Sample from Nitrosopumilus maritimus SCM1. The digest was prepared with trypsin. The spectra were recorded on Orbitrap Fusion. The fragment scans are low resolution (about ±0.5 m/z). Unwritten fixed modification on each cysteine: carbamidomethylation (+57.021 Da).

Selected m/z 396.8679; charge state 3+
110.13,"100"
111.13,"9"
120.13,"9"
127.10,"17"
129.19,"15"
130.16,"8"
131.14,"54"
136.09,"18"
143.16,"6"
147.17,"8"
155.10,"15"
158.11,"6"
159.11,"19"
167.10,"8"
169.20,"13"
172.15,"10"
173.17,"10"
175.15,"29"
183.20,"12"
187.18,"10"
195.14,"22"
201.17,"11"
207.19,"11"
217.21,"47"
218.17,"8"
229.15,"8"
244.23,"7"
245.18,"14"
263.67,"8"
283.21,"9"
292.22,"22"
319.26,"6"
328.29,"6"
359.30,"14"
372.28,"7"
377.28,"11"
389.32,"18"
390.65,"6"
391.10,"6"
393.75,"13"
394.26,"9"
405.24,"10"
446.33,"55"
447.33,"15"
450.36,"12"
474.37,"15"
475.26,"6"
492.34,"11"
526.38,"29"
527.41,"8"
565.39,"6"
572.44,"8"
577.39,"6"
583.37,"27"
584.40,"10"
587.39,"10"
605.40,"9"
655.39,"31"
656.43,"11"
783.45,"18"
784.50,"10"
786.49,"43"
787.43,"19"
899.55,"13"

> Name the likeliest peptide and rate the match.
SAMLMEHTLR [99%]

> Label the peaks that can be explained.
175.15: y1
389.32: y3
195.14: y3^2
526.38: y4
263.67: y4^2
655.39: y5
328.29: y5^2
786.49: y6
393.75: y6^2
899.55: y7
450.36: y7^2
159.11: b2
158.11: y1-NH3
372.28: y3-NH3
319.26: y5-H2O^2
131.14: a2
391.10: p-H2O^3
110.13: imm. H
527.41: y4+i
656.43: y5+i
787.43: y6+i

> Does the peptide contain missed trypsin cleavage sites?
No site was missed.

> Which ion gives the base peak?
The peak at m/z 110.13 is imm. H: the immonium ion of histidine.

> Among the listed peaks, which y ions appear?
y1, y3, y4, y5, y6 and y7.

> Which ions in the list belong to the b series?
b2.